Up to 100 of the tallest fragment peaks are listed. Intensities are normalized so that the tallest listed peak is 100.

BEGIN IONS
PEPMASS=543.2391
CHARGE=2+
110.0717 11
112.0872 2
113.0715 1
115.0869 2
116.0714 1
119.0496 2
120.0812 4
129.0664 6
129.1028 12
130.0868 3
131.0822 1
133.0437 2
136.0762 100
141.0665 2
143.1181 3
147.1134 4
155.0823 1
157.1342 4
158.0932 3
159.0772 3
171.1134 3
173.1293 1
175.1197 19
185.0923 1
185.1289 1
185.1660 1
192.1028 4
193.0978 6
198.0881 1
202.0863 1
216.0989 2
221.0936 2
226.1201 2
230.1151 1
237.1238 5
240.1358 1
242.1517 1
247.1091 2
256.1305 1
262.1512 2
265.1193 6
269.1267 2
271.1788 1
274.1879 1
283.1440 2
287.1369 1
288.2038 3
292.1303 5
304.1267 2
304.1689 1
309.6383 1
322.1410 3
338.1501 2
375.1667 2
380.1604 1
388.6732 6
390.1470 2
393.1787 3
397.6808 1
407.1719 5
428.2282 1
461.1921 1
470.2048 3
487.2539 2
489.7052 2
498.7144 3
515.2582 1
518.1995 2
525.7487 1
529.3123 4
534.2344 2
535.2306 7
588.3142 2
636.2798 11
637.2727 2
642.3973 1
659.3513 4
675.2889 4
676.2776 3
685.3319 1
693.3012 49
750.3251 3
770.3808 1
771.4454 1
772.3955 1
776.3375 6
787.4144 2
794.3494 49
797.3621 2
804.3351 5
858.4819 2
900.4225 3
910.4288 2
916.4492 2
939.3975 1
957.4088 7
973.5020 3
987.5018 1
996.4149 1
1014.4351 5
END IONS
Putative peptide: AGYTGTQCER (confidence 0.99)
Share of listed intensity explained: 71%
Backbone bonds with an ion: 8 of 9
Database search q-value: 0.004
Protein: Laminin subunit alpha-3 (LAMA3, Q16787)
Position in protein: 1759-1768
Species: Homo sapiens
Residues whose order the peaks leave open: C8-E9
Interpreted peaks: {"112.0872": "immonium R-NH3", "129.0664": "b2", "131.0822": "internal TG-CO", "136.0762": "immonium Y", "141.0665": "internal TG-H2O", "158.0932": "y1-NH3", "159.0772": "internal TG", "175.1197": "y1", "193.0978": "internal GY-CO", "221.0936": "internal GY", "230.1151": "internal TQ", "237.1238": "internal YT-CO", "247.1091": "internal YT-H2O", "265.1193": "internal YT", "287.1369": "y2-NH3", "292.1303": "b3", "309.6383": "y5-H2O²⁺", "322.1410": "internal GYT", "338.1501": "y6-H2O²⁺", "375.1667": "b4-H2O", "388.6732": "y7-H2O²⁺", "390.1470": "y3-NH3", "393.1787": "b4", "397.6808": "y7²⁺", "407.1719": "y3", "470.2048": "y8-H2O²⁺", "498.7144": "y9-H2O²⁺", "518.1995": "y4-NH3", "534.2344": "prec-H2O²⁺", "535.2306": "y4", "636.2798": "y5", "675.2889": "y6-H2O", "676.2776": "y6-NH3", "693.3012": "y6", "776.3375": "y7-H2O", "794.3494": "y7", "939.3975": "y8-H2O", "957.4088": "y8", "1014.4351": "y9"}

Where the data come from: The origin of the sample is Homo sapiens. Experimental condition: material: integrin adhesion complexes from keratinocytes; time: 72 h culture; extract: DTBP-crosslinked integrin adhesion complex isolation, in-gel trypsin digestion. Proteolytic enzyme: trypsin. Instrument: Q Exactive HF.